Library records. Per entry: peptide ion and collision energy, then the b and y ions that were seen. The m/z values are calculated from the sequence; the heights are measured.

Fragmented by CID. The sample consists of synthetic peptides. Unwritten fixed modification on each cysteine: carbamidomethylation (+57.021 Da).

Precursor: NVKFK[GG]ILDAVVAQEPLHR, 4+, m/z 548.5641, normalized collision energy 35
BEGIN PEAKS
660.046[1.000] = y16^3
617.831[0.490] = y11^2
674.373[0.420] = y12^2
524.799[0.260] = y9^2
475.264[0.210] = y8^2
522.315[0.210] = y4
731.420[0.190] = b5
560.317[0.170] = y10^2
536.811[0.120] = b8^2
693.069[0.120] = y17^3
479.298[0.090] = b7^2
425.262[0.080] = y3
621.864[0.080] = b10^2
214.119[0.070] = b2
651.357[0.070] = y5
449.917[0.060] = y12^3
261.661[0.050] = y4^2
422.756[0.050] = b6^2
572.330[0.050] = b9^2
671.398[0.050] = b11^2
381.889[0.040] = b9^3
414.912[0.040] = b10^3
487.612[0.040] = y13^3
706.917[0.040] = b12^2
770.946[0.040] = b13^2
779.416[0.040] = y6
850.453[0.040] = y7
366.214[0.030] = b5^2
390.212[0.030] = y6^2
489.282[0.030] = b4
514.300[0.030] = b13^3
844.504[0.030] = b6
175.119[0.020] = y1
312.178[0.020] = y2
342.214[0.020] = b3
568.325[0.020] = y14^3
627.359[0.020] = b16^3
673.046[0.020] = b17^3
949.521[0.020] = y8
373.880[0.010] = y10^3
447.934[0.010] = b11^3
835.467[0.010] = b14^2
957.588[0.010] = b7
END PEAKS

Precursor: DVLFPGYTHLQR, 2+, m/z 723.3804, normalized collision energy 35
BEGIN PEAKS
971.506[1.000] = y8
486.257[0.340] = y8^2
559.791[0.280] = y9^2
328.187[0.200] = b3
1118.574[0.080] = y9
475.255[0.070] = b4
616.333[0.060] = y10^2
654.368[0.060] = y5
215.103[0.050] = b2
874.453[0.050] = y7
553.320[0.040] = y4
665.867[0.040] = y11^2
416.262[0.020] = y3
817.432[0.020] = y6
303.178[0.010] = y2
437.730[0.010] = y7^2
792.393[0.010] = b7
1143.583[0.010] = b10
END PEAKS

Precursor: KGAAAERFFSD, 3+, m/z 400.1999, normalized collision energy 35
BEGIN PEAKS
533.277[1.000] = b10^2
489.761[0.700] = b9^2
221.077[0.200] = y2
134.045[0.190] = y1
416.227[0.130] = b8^2
342.693[0.110] = b7^2
515.214[0.040] = y4
368.145[0.030] = y3
328.198[0.020] = b4
528.278[0.020] = b6
535.749[0.020] = y10^2
264.642[0.010] = b6^2
END PEAKS

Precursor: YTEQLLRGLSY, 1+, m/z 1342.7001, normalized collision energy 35
BEGIN PEAKS
1179.637[1.000] = y10
949.547[0.520] = y8
904.489[0.380] = b7
1161.626[0.210] = b10
1074.594[0.070] = b9
635.304[0.060] = b5
961.510[0.060] = b8
595.320[0.050] = y5
748.388[0.050] = b6
821.488[0.050] = y7
1078.589[0.050] = y9
708.404[0.040] = y6
522.219[0.030] = b4
END PEAKS

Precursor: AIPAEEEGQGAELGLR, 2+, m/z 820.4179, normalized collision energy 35
BEGIN PEAKS
728.357[1.000] = y14^2
715.410[0.050] = y7
900.490[0.040] = y9
458.309[0.030] = y4
587.351[0.030] = y5
925.426[0.030] = b9
1053.485[0.030] = b11
1295.611[0.030] = b13
345.224[0.020] = y3
740.346[0.020] = b7
1029.532[0.020] = y10
1158.575[0.020] = y11
1182.527[0.020] = b12
1455.707[0.020] = y14
658.388[0.010] = y6
843.468[0.010] = y8
1465.717[0.010] = b15
END PEAKS

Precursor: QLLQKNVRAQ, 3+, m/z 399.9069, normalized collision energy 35
BEGIN PEAKS
478.785[1.000] = y8^2
374.215[0.620] = y3
358.214[0.580] = y6^2
422.243[0.400] = y7^2
294.167[0.330] = y5^2
355.234[0.330] = b3
473.283[0.310] = y4
526.322[0.300] = b9^2
587.326[0.270] = y5
363.219[0.190] = b6^2
483.293[0.180] = b4
535.327[0.180] = y9^2
490.804[0.150] = b8^2
242.150[0.140] = b2
147.076[0.110] = y1
218.114[0.090] = y2
611.388[0.060] = b5
237.145[0.050] = y4^2
306.197[0.040] = b5^2
412.753[0.020] = b7^2
END PEAKS

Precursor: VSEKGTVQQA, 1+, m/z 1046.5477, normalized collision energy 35
BEGIN PEAKS
701.383[1.000] = b7
957.500[0.760] = b9
829.441[0.490] = b8
731.405[0.410] = y7
602.314[0.210] = b6
860.447[0.190] = y8
947.479[0.130] = y9
444.245[0.070] = b4
501.267[0.070] = b5
603.310[0.070] = y6
445.241[0.020] = y4
END PEAKS

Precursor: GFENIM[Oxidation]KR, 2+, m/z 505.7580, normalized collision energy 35
BEGIN PEAKS
448.183[1.000] = b4
677.376[0.860] = y5
477.247[0.710] = y7^2
806.419[0.570] = y6
205.097[0.440] = b2
403.713[0.390] = y6^2
334.140[0.310] = b3
836.397[0.150] = b7
175.119[0.130] = y1
339.192[0.090] = y5^2
418.702[0.090] = b7^2
282.170[0.020] = y4^2
450.249[0.020] = y3
561.267[0.020] = b5
303.214[0.010] = y2
708.302[0.010] = b6
END PEAKS

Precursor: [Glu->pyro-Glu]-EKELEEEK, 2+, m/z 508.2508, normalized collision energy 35
BEGIN PEAKS
740.346[1.000] = b6
276.155[0.540] = y2
241.634[0.310] = b4^2
405.198[0.290] = y3
869.389[0.290] = b7
388.687[0.190] = y6^2
611.304[0.190] = b5
240.134[0.160] = b2
324.166[0.150] = y5^2
534.241[0.150] = y4
647.325[0.140] = y5
370.677[0.100] = b6^2
482.261[0.080] = b4
369.177[0.070] = b3
147.113[0.050] = y1
435.198[0.020] = b7^2
452.735[0.020] = y7^2
776.367[0.020] = y6
306.155[0.010] = b5^2
END PEAKS

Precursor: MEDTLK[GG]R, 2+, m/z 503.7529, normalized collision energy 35
BEGIN PEAKS
746.416[1.000] = y5
261.090[0.320] = b2
417.257[0.310] = y2
631.389[0.290] = y4
530.341[0.220] = y3
875.458[0.210] = y6
376.117[0.200] = b3
477.165[0.140] = b4
175.119[0.130] = y1
832.387[0.130] = b6
590.249[0.090] = b5
438.233[0.080] = y6^2
373.711[0.070] = y5^2
416.697[0.040] = b6^2
316.198[0.010] = y4^2
END PEAKS

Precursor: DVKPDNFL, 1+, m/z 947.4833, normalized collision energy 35
BEGIN PEAKS
605.293[1.000] = y5
832.456[0.800] = y7
733.388[0.340] = y6
816.389[0.320] = b7
555.277[0.090] = b5
669.320[0.090] = b6
440.250[0.050] = b4
508.240[0.010] = y4
END PEAKS